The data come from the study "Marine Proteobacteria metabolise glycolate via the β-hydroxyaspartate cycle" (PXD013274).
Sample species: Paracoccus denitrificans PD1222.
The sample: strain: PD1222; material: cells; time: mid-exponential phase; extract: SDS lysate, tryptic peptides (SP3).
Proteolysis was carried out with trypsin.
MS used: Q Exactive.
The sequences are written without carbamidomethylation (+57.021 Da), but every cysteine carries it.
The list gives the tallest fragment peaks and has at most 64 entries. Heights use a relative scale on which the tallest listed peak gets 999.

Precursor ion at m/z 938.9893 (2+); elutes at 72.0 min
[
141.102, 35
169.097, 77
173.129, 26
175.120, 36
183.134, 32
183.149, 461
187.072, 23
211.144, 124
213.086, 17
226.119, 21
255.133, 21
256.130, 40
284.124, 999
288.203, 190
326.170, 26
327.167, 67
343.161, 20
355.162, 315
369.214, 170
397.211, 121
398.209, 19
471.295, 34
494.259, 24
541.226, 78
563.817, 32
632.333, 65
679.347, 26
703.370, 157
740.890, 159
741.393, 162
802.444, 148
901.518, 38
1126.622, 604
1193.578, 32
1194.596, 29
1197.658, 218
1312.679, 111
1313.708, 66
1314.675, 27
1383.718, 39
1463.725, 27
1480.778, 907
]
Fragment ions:
175.120	y1
288.203	y2
632.333	y5
703.370	y6
802.444	y7
901.518	y8
1126.622	y10
563.817	y10²⁺
1197.658	y11
1312.679	y12
1383.718	y13
1480.778	y14
740.890	y14²⁺
187.072	b2
284.124	b3
397.211	b4
494.259	b5
1463.725	y14-NH3
256.130	a3
369.214	a4
141.102	internal PA-CO
169.097	internal PA
183.149	internal PI-CO
211.144	internal PI
213.086	internal DP
226.119	internal PQ
326.170	internal DPI
355.162	internal PADA
741.393	y14²⁺ iso1
Suggested sequence: ADPIPADAPQVVATQDLR
Probability: 0.99
Other candidates: none
Monoisotopic mass: 1875.9690 Da
Order not shown by the fragments: A1-D2, P9-Q10, T14-D16